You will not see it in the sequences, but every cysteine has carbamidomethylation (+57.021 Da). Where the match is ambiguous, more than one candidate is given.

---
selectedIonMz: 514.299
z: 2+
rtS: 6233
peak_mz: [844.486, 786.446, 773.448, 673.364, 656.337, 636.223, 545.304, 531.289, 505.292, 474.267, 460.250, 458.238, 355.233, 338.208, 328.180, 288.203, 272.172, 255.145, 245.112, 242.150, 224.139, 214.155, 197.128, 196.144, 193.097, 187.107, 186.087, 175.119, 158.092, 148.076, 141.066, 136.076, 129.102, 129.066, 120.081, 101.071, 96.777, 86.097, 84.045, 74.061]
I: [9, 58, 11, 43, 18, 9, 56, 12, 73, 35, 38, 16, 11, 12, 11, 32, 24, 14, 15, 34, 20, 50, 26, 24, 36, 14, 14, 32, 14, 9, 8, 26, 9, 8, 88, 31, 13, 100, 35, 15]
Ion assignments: 175.119 [y1 +R] | 288.203 [y2 +L] | 474.267 [y4 +GE] | 545.304 [y5 +A] | 673.364 [y6 +Q] | 786.446 [y7 +L] | 242.150 [b2 +QL] | 355.233 [b3 +L] | 158.092 [y1-NH3] | 656.337 [y6-NH3] | 328.180 [y6-H2O^2+] | 224.139 [b2-H2O] | 338.208 [b3-NH3] | 101.071 [a1] | 214.155 [a2] | 505.292 [parent-H2O^2+] | 129.066 [int AG] | 84.045 [immonium E-H2O] | 86.097 [immonium L/I]
Sequence: QLLQAGELR - 99%
Modified residues: none; Elemental formula: C44H78N14O14; Calculated mass: 1026.5822 Da; Bonds covered: 6 of 8; Precursor neutral mass: 1026.583 Da; Order not fixed by the main ion series: Q1-L2, G6-E7

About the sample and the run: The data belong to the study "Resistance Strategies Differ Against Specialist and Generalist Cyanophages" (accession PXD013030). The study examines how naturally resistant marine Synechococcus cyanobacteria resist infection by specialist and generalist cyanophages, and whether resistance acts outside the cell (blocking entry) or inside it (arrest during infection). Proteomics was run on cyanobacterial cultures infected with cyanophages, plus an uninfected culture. The sample: organism: Synechococcus; treatment: cyanophage infection. Digestion enzyme: trypsin. MS instrument: Q Exactive | fragmentation: HCD.